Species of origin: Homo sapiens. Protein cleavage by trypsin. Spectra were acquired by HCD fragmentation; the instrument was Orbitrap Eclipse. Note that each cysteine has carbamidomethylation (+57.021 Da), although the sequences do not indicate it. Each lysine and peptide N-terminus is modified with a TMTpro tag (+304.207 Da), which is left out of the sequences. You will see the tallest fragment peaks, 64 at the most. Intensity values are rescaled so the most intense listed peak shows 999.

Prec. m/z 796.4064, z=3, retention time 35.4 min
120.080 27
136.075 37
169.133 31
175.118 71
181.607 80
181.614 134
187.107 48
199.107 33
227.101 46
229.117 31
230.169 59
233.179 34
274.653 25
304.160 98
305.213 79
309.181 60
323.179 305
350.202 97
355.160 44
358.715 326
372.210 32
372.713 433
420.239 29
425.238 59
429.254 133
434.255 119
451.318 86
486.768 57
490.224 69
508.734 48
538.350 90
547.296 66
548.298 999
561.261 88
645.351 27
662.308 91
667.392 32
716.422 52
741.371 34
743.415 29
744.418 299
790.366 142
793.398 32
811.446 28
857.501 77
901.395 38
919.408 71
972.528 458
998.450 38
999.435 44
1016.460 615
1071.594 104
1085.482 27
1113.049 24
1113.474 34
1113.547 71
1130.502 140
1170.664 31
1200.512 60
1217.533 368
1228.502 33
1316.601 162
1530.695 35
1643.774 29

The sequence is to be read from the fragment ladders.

A precursor at m/z 796.4064 with charge 3+ means a neutral mass of 2386.197 Da.

y ladder (C-terminus first), start = water + proton (19.018):
y1 175.118: +156.100 = R
y2 304.160: +129.042 = E
y ion 490.224: +186.064 = a gap consistent with W, or A + D, or E + G
y ion 561.261: +71.037 = A
y ion 662.308: +101.047 = T
y ion 790.366: +128.058 = Q
y ion 919.408: +129.042 = E
y ion 1016.460: +97.052 = P
y ion 1130.502: +114.042 = N
y ion 1217.533: +87.031 = S
y ion 1316.601: +99.068 = V
y ion 1530.695: +214.094 = a gap consistent with D + V
y ion 1643.774: +113.079 = L/I
Gap from the last y ion to MH+: 743.43 = residues not identified by this step

b series, N-terminal residue first, counted from a proton (1.007):
b1 434.255: +433.248 = E with the terminal +304.21
b2 548.298: +114.043 = N
b3 645.351: +97.053 = P
b4 744.418: +99.067 = V
b5 857.501: +113.083 = L/I
b6 972.528: +115.027 = D
b7 1071.594: +99.066 = V
b8 1170.664: +99.070 = V

That gives ENPVLDVVSNPEQTA[gap 186.064]ER; these steps do not settle the rest. Read L as L or I.

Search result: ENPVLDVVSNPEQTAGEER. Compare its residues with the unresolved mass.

186.064 Da is GE, whose residues add up to 186.064.
Whole peptide: calculated 2386.194 Da, measured 2386.197.

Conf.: 99%
Assigned peaks: {"175.118": "y1", "187.107": "int VS", "199.107": "int PE-CO", "227.101": "int PE", "229.117": "int LD", "304.160": "y2", "305.213": "cleaved tag", "355.160": "int PEQ", "425.238": "int PVLD", "434.255": "b1", "490.224": "y4", "508.734": "y9++", "548.298": "b2", "561.261": "y5", "645.351": "b3", "662.308": "y6", "716.422": "a4", "744.418": "b4", "790.366": "y7", "857.501": "b5", "901.395": "y8-H2O", "919.408": "y8", "972.528": "b6", "998.450": "y9-H2O", "999.435": "y9-NH3", "1016.460": "y9", "1071.594": "b7", "1113.474": "y10-NH3", "1130.502": "y10", "1170.664": "b8", "1200.512": "y11-NH3", "1217.533": "y11", "1316.601": "y12", "1530.695": "y14", "1643.774": "y15"}